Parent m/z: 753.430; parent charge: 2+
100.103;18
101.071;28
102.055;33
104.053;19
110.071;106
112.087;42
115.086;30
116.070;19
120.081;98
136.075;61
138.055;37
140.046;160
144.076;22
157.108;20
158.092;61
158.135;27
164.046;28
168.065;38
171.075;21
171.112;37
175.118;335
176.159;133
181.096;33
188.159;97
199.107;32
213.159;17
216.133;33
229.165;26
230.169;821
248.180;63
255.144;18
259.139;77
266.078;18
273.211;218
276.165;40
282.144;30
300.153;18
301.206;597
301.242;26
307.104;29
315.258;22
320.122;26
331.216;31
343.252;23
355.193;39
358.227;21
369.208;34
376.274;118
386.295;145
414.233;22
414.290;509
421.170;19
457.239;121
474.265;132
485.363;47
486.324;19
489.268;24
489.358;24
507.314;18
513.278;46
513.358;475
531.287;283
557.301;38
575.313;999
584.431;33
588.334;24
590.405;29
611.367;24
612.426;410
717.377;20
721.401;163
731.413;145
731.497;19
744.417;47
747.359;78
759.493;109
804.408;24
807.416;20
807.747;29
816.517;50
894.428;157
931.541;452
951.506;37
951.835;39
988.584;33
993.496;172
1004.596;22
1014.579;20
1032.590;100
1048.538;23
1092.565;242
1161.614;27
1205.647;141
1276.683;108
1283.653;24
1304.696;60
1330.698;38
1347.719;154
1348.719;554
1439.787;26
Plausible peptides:
1) (tmt)-AIVVFGDTPTTR, 99%
Molecular formula: C65[13C]4H113N16[15N]O20 | Theoretical neutral mass: 1504.8452 Da | Intensity explained: 67% | Cleavages seen: 10 of 11 | Taxon: Nematostella vectensis
Explained peaks: immonium R-NH3 at 112.087, immonium F at 120.081, y1-H2O at 157.108, y1-NH3 at 158.092, TP-CO internal at 171.112, y1 at 175.118, TP-H2O internal at 181.096, TP internal at 199.107, IV internal at 213.159, whole tag at 230.169, y2-NH3 at 259.139, a1 at 273.211, y2 at 276.165, TPT-H2O internal at 282.144, TPT internal at 300.153, b1 at 301.206, FGD internal at 320.122, a2 at 386.295, b2 at 414.290, FGDT internal at 421.170, y4-NH3 at 457.239, y4 at 474.265, a3 at 485.363, b3 at 513.358, y5-H2O at 557.301, y5 at 575.313, a4 at 584.431, b4 at 612.426, a5 at 731.497, precursor-H2O++ at 744.417, y7 at 747.359, b5 at 759.493, b6 at 816.517, y8 at 894.428, b7 at 931.541, y9 at 993.496, a8 at 1004.596, b8-H2O at 1014.579, b8 at 1032.590, y10 at 1092.565, y11 at 1205.647

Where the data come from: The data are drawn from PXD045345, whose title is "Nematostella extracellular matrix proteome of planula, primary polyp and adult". The sample was obtained from Nematostella vectensis. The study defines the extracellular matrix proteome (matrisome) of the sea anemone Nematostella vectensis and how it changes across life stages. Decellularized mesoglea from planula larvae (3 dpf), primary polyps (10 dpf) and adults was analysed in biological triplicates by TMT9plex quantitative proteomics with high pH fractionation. The peptides result from digestion with trypsin. Instrument: Q Exactive.